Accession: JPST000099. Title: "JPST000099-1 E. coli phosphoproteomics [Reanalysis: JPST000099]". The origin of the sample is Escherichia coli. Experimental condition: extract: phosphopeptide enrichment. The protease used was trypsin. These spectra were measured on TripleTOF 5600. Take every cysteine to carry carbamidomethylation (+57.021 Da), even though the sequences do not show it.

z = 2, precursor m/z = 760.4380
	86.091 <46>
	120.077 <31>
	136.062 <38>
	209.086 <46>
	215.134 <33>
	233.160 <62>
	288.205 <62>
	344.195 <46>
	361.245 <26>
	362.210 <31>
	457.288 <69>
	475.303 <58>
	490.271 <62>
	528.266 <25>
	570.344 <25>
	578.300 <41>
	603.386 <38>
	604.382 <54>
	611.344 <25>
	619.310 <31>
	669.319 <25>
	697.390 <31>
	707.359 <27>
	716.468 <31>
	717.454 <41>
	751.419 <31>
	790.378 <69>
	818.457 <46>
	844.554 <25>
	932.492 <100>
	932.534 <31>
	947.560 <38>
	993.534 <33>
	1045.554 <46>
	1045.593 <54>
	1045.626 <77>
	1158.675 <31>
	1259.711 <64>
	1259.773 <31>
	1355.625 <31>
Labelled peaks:
y2 288.205
b3-H2O 344.195
b3 362.210
b4-H2O 457.288
b4 475.303
y4 490.271
prec-H2O++ 751.419
y7 818.457
y8 932.492
y9 1045.554
y10 1158.675
y11 1259.711
Matches:
  FITIINNTLSDIR 0.99
Modifications: none
Chemical formula: C68H114N18O21
Calculated mass: 1518.8406 Da
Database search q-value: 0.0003
Protein: Dihydrolipoyllysine-residue acetyltransferase component of pyruvate dehydrogenase complex (aceF, P06959)
Protein's organism: Escherichia coli
Measured neutral mass: 1518.861 Da